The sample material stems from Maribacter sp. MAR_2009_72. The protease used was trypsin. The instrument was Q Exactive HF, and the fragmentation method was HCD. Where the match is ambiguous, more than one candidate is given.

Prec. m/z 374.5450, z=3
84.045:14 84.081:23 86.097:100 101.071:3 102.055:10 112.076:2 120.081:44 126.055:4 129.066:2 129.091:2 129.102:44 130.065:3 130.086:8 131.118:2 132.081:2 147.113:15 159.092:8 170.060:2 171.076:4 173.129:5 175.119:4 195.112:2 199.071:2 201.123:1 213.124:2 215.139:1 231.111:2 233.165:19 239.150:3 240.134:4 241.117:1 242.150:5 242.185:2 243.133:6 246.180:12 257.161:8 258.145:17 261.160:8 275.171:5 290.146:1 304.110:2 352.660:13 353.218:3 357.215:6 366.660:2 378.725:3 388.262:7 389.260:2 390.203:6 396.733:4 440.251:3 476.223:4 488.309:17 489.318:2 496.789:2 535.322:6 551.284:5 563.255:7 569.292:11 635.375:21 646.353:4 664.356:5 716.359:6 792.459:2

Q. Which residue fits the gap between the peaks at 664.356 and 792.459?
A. Observed difference: 128.103. Matching residue: lysine (K). Residue mass: 128.095.

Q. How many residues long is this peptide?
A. Residues: 9.

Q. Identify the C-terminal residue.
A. Lysine (K).

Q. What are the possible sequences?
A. ESLKEFLQK
Match probability: 0.99
Other possibilities: none in contention

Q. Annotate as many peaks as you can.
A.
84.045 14 Imm-E-H2O
84.081 23 Imm-K-NH3
86.097 100 Imm-L/I
101.071 3 Imm-Q
102.055 10 a1
112.076 2 ?
120.081 44 Imm-F
126.055 4 ?
129.066 2 ?
129.091 2 ?
129.102 44 y1-H2O
130.065 3 ?
130.086 8 y1-NH3
131.118 2 ?
132.081 2 ?
147.113 15 y1
159.092 8 ?
170.060 2 ?
171.076 4 ?
173.129 5 internal-SL-CO
175.119 4 ?
195.112 2 ?
199.071 2 b2-H2O
201.123 1 internal-SL
213.124 2 ?
215.139 1 ?
231.111 2 ?
233.165 19 internal-FL-CO
239.150 3 ?
240.134 4 ?
241.117 1 ?
242.150 5 internal-LQ
242.185 2 internal-LK
243.133 6 ?
246.180 12 ?
257.161 8 y2-H2O
258.145 17 y2-NH3
261.160 8 internal-FL
275.171 5 y2
290.146 1 ?
304.110 2 ?
352.660 13 ?
353.218 3 ?
357.215 6 ?
366.660 2 ?
378.725 3 ?
388.262 7 ?
389.260 2 ?
390.203 6 internal-EFL
396.733 4 y6^2+
440.251 3 b4-H2O
476.223 4 ?
488.309 17 ?
489.318 2 ?
496.789 2 y8^2+
535.322 6 y4
551.284 5 ?
563.255 7 ?
569.292 11 b5-H2O
635.375 21 ?
646.353 4 y5-H2O
664.356 5 y5
716.359 6 b6-H2O
792.459 2 y6